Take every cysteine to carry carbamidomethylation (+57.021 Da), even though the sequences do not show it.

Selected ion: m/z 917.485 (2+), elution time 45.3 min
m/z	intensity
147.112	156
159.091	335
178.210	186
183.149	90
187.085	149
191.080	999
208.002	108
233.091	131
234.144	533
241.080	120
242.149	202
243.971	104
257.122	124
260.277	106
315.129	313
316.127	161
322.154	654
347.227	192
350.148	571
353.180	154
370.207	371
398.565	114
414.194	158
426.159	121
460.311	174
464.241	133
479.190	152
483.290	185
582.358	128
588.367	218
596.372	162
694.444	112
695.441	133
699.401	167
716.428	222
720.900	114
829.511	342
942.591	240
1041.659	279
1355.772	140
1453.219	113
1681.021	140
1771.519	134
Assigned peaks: y1 +K 147.112; y2 +S 234.144; y3 +I 347.227; y4 +L 460.311; y5 +Q 588.367; y6 +Q 716.428; y7 +L 829.511; y8 +I 942.591; y9 +V 1041.659; y12 +EGQ 1355.772; b2 +YW 350.148; b3 +E 479.190; y6-NH3 699.401; a2 322.154; LQ internal 242.149; QQ internal 257.122; EGQ internal 315.129; WE internal 316.127; LQQ internal 370.207; EGQV internal 414.194; ILQQ internal 483.290; Imm-W 159.091
Sequence: YWEEGQVILQQLISK (0.99)
Molecular formula: C85H132N20O25
Explained intensity: 62%
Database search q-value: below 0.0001
Protein: Alpha/beta hydrolase (Fjoh_2197, A5FHV2)
Precursor neutral mass: 1832.955 Da

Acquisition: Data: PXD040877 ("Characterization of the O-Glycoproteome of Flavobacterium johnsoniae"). Taxonomy: Flavobacterium johnsoniae UW101. Sample details: strain: UW101; material: soluble fraction; extract: SDS-PAGE gel bands, trypsin digest. Digestion enzyme: trypsin. The mass spectrometer used for acquisition was Orbitrap Fusion Lumos.